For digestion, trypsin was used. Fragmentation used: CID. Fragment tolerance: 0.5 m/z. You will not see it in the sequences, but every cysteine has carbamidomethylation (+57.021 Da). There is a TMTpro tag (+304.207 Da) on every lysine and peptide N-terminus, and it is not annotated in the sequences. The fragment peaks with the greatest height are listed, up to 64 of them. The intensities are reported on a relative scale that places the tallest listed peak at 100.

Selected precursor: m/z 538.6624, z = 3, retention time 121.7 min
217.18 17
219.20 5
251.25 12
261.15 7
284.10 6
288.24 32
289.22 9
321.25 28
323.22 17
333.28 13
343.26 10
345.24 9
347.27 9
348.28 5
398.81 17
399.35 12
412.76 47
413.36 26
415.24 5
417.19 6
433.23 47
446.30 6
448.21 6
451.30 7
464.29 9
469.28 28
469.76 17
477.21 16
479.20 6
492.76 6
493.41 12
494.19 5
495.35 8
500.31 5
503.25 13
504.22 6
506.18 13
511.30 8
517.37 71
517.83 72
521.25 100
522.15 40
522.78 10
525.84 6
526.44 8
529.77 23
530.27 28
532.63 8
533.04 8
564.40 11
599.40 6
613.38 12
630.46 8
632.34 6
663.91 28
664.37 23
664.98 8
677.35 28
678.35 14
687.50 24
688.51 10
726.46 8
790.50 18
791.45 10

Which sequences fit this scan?
VLLGHLLM(ox)ELR (0.99)

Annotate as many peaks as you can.
y_2 288.24; b_5++ 412.76; y_3 417.19; y_7++ 464.29; b_6++ 469.28; y_8++ 492.76; b_2 517.37; b_7++ 525.84; prec-H2O+++ 533.04; y_4 564.40; b_8++ 599.40; b_3 630.46; b_9++ 663.91; y_5 677.35; y_5 iso1 678.35; b_4 687.50; b_4 iso1 688.51; y_6 790.50; y_6 iso1 791.45

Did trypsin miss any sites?
No site was missed.

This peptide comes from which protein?
Fc receptor-like A (FCRLA, Q7L513), residues 333 to 343.

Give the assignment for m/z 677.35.
The peak at m/z 677.35 is y_5: the last 5 residues (LMELR), charge 1+.